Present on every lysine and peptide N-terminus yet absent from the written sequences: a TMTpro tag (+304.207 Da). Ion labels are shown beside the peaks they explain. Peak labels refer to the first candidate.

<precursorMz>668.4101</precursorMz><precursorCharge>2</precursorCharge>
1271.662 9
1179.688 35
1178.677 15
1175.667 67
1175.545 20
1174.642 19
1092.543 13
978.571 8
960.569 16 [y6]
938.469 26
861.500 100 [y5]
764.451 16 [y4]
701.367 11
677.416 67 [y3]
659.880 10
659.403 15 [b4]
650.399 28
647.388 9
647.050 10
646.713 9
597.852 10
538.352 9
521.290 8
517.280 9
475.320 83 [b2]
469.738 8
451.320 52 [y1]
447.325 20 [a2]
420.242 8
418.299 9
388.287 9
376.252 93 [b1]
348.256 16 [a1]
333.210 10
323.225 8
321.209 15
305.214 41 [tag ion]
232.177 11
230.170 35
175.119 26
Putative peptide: AVPSEPK
Confidence in the match: 0.85
Lower-ranked matches: AVPSPEK, 0.15
Two adjacent residues could be the other way round.
Elemental formula: C48[13C]14H104N10[15N]4O17 | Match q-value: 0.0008 | Source protein: Histone-lysine N-methyltransferase 2A (Kmt2a, P55200) | Position in protein: 1321-1327 | Neutral mass: 1334.806 Da | Stretches of unproven order: E5-P6

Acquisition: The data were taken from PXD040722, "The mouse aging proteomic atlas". The sample is from Mus musculus. The sample: strain: C57BL/6J; genotype: wild type; mixed in run: ages 6, 15, 24 and 30 months. Cleavage enzyme: trypsin. MS/MS acquired on Orbitrap Fusion Lumos.